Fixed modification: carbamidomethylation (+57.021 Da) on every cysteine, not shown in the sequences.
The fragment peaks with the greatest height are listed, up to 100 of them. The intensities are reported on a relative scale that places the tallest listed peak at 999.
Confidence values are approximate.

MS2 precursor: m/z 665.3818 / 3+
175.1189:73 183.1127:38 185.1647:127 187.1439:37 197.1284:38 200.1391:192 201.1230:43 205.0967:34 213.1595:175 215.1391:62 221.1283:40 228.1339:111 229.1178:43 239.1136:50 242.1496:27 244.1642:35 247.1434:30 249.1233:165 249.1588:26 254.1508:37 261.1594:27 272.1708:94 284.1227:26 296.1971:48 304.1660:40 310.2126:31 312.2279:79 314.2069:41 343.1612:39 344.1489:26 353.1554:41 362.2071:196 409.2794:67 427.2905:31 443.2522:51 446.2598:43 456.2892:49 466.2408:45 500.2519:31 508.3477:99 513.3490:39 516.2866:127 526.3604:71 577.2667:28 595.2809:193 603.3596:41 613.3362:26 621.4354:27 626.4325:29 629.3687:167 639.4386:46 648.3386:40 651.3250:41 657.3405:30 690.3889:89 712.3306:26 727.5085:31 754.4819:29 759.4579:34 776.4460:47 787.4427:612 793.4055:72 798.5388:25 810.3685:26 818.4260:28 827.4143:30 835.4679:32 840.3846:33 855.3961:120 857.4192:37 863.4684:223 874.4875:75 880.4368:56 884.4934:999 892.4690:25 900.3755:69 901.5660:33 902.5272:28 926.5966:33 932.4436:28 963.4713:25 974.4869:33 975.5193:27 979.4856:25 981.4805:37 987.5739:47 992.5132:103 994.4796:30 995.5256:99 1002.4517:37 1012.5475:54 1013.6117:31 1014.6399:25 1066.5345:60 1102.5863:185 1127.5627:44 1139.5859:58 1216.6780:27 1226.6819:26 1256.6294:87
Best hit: LVVITLVEDQPPSFAIPR (high, 99%)
Modified residues: none; Monoisotopic mass: 1993.1248 Da; Precursor error: -0.6 ppm; Matched intensity: 42%; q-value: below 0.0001; From protein: Uncharacterized protein (g.24081, A0A1B6FBI7); Residues the ladder does not order: L1-V2, I4-T5, A15-I16
Ion assignments: y1 175.12 | a2 185.16 | b2 213.16 | y2 272.17 | internal VIT-H2O 296.20 | b3 312.23 | internal VIT 314.21 | internal VITL 427.29 | y4 456.29 | internal PPSFA 500.25 | b5-H2O 508.35 | b5 526.36 | y5 603.36 | internal PPSFAI 613.34 | b6-H2O 621.44 | b6 639.44 | y6 690.39 | y7 787.44 | y8 884.49 | y9-NH3 995.53 | y9 1012.55 | y10 1127.56 | y11 1256.63

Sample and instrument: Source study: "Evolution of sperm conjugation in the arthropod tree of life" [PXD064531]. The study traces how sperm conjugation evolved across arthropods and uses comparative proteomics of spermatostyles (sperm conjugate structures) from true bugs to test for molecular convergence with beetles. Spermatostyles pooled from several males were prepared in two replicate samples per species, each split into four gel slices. Sample conditions: organism: Cuerna striata; material: spermatostyles (pooled from several males); extract: SDS-PAGE gel slice, in-gel tryptic digest; fraction: gel slice 3. The protease here was trypsin. Acquisition was done on Orbitrap Fusion Lumos.